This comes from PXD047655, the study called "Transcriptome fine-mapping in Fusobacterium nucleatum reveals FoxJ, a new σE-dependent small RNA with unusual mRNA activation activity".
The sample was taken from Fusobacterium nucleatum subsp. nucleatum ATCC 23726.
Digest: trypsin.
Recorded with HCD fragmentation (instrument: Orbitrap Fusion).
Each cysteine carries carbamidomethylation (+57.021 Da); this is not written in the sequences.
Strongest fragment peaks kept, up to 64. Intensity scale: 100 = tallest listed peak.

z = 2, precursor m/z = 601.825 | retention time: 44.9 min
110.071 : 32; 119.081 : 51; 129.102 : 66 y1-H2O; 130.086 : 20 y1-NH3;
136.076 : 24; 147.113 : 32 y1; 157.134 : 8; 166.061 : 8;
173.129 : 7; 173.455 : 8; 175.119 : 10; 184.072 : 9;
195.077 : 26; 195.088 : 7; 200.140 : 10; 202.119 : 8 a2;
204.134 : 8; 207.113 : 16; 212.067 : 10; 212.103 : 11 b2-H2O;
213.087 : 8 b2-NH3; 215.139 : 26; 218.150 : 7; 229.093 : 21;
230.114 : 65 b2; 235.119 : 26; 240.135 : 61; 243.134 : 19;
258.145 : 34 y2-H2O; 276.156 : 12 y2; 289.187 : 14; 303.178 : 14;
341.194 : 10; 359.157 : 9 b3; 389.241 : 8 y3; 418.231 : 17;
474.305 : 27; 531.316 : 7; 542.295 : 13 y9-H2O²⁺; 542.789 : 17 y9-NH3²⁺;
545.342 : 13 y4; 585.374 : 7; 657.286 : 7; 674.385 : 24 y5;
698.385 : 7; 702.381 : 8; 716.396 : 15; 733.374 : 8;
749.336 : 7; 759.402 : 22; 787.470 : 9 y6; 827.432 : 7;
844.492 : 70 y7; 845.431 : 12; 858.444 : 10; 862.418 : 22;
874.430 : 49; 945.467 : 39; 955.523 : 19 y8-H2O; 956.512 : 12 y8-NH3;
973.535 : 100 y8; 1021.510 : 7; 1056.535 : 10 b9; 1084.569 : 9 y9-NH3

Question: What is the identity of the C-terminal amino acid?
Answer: Lysine, symbol K.

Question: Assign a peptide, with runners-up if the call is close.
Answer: TQEGIERLEK
Assignment confidence: almost certain

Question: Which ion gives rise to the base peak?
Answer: The peak at m/z 973.535 is assigned to y8, which represents the last 8 residues (EGIERLEK), charge 1+.

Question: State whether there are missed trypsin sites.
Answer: Number missed: 1, directly after R7.

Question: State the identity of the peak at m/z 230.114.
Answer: The signal at m/z 230.114 corresponds to b2, namely the first 2 residues (TQ), charge 1+.

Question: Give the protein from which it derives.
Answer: Tetratricopeptide repeat protein (HMPREF0397_0106, D5RA71), residues 577 to 586.